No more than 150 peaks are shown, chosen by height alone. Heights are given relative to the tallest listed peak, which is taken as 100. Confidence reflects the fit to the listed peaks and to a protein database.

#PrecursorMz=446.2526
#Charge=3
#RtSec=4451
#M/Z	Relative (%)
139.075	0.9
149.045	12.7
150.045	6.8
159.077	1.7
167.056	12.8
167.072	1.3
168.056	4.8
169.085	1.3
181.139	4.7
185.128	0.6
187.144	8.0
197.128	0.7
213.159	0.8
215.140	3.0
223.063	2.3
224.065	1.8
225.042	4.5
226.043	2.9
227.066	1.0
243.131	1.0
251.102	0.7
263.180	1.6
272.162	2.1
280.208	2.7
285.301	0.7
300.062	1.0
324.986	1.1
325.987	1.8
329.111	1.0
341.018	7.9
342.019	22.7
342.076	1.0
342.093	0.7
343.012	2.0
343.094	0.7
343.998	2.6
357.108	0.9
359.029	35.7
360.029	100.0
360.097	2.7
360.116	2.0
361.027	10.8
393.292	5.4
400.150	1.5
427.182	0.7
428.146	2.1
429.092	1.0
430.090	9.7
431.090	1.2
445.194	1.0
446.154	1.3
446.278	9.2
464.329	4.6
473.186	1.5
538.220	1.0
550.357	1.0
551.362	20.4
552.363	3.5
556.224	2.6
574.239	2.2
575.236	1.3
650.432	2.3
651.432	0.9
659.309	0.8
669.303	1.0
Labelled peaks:
181.139 → y1
187.144 → a2
197.128 → b2-H2O
215.140 → b2
263.180 → y2-NH3
280.208 → y2
393.292 → y3
464.329 → y4
551.362 → y5
552.363 → y5 M+1
556.224 → b5-H2O
574.239 → b5
650.432 → y6
651.432 → y6 M+1
Match: TIEDDLVSALVR(+6.02) [99%]
PTMs: a heavy SILAC label on R12 | Formula: C51[13C]6H99N15O21 | Error: +1.4 ppm | Explained intensity: 18% | Source protein: Pseudouridylate synthase 1 homolog (PUS1, Q9Y606) | Species: Homo sapiens | Residues the ladder does not order: T1-I2, E3-D5

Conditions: Sample from Homo sapiens. Experimental condition: strain: HAP1; material: cells; dose: 5 µM; time: 4 hours; extract: diGly (ubiquitin remnant) peptide enrichment. Proteolytic enzyme: trypsin. Fragmentation was carried out by HCD, with Q Exactive Plus as the instrument.